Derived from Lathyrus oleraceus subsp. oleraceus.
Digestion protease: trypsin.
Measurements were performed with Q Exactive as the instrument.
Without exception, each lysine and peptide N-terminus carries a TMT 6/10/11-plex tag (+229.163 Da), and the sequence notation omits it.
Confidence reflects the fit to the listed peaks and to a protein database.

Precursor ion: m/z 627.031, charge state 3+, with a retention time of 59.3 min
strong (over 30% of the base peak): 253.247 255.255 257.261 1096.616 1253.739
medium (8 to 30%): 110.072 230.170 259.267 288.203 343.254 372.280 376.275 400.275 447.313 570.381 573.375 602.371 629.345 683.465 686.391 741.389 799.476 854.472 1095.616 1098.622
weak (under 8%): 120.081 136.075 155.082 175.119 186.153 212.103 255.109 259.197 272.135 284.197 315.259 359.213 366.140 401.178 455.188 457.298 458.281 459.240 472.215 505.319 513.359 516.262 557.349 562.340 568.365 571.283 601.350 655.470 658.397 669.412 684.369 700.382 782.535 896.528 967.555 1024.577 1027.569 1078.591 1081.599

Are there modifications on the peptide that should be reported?
No modification to report.

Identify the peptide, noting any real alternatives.
EVVELPMLHPEK 0.99

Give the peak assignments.
whole tag = 230.170 | b4 = 686.391 | b5 = 799.476 | y3 = 602.371 | imm H = 110.072 | y1 = 376.275 | b3 = 557.349 | b2 = 458.281 | b1 = 359.213 | y2 = 505.319 | b7 = 1027.569 | b6 = 896.528 | a4 = 658.397

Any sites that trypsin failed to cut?
There are none.